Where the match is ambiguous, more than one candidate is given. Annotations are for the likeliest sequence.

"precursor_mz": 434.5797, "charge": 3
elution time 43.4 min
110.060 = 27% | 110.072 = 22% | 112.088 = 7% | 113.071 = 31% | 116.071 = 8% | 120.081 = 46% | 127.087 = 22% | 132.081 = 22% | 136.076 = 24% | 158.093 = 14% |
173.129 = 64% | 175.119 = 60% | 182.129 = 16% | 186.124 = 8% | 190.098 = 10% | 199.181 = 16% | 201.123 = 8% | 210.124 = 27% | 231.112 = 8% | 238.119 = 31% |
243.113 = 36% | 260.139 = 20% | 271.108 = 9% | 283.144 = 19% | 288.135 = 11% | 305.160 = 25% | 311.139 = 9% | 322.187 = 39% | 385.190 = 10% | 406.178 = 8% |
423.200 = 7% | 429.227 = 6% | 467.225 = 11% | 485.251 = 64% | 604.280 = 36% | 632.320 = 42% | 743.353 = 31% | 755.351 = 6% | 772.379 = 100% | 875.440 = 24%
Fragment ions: [(175.119, "y1+ +R"), (467.225, "y3+ +YE"), (604.280, "y4+ +H"), (875.440, "y7+ +TGI"), (201.123, "b2+ +SL"), (158.093, "y1-NH3+"), (173.129, "a2+"), (110.072, "imm(H)"), (112.088, "imm(R-NH3)"), (136.076, "imm(Y)")]
Suggested sequence: SLLITGIHYER - 99%
PTMs: none; Calculated mass: 1300.7139 Da; Share of listed intensity explained: 28%; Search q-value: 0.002

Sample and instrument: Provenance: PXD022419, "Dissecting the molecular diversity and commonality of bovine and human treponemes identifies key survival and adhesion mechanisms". Proteolysis: trypsin. Source instrument: Q Exactive.